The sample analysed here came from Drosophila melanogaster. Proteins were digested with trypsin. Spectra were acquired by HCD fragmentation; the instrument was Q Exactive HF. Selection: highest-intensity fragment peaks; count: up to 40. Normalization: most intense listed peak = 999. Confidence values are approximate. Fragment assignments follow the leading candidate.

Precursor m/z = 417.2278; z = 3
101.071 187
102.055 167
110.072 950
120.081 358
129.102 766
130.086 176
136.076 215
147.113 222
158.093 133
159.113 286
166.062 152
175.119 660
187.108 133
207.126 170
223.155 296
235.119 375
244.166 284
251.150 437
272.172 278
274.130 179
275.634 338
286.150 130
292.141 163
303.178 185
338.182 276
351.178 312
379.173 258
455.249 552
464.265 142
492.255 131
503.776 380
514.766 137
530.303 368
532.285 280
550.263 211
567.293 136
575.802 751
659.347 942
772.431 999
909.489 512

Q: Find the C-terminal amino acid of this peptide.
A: R, that is, arginine.

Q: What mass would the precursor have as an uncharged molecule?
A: In daltons, 1248.662, from (m/z − 1.00728) × 3.

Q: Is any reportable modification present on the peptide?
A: No, none to report.

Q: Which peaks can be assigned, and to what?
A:
- y1 +R, 175.119
- y2 +Q, 303.178
- y4 +NL, 530.303
- y5 +E, 659.347
- y6 +I, 772.431
- y7 +H, 909.489
- y7²⁺, 455.249
- y8²⁺ +P, 503.776
- y9²⁺ +G, 532.285
- y10²⁺ +S, 575.802
- b2 +VS, 187.108
- y1-NH3, 158.093
- y2-NH3, 286.150
- y10-NH3²⁺, 567.293
- a2, 159.113
- int(PH-CO), 207.126
- int(HI-CO), 223.155
- int(PH), 235.119
- int(HI), 251.150
- int(GPH), 292.141
- int(SGPH), 379.173
- imm Q, 101.071
- imm E, 102.055
- imm H, 110.072

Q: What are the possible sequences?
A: VSGPHIENLQR
Match confidence: very strong, 99%

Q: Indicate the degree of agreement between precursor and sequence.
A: Error +3.3 ppm vs. calculated m/z 417.2264.

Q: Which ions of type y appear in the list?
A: y1, y2, y4, y5, y6, y7, y8, y9 and y10.

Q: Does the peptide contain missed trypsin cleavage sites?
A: No missed sites.